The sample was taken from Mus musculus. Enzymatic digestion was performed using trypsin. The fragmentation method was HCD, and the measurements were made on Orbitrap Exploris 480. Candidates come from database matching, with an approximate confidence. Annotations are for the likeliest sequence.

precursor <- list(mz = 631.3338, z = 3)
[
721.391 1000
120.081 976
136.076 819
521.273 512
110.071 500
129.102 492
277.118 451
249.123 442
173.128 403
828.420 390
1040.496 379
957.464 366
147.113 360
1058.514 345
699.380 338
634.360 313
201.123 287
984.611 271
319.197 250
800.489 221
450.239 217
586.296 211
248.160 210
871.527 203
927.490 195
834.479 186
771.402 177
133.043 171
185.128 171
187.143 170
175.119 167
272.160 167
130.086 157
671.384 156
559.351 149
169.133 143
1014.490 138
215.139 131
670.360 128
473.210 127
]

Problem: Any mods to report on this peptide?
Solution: Negative.

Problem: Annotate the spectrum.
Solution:
y1: 147.113
y2: 248.160
y3: 319.197
y4: 450.239
y5: 521.273
y6: 634.360
y7: 721.391
y8: 834.479
b4: 473.210
b5: 586.296
b6: 699.380
b7: 828.420
b8: 957.464
b9: 1058.514
y1-H2O: 129.102
y1-NH3: 130.086
b9-H2O: 1040.496
a6: 671.384
internal IS-CO: 173.128
internal IA: 185.128
internal TI-CO: 187.143
internal IS: 201.123
internal TI: 215.139
internal SIA: 272.160

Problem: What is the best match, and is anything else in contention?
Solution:
* NSDRLIEETISIAMATK: 0.99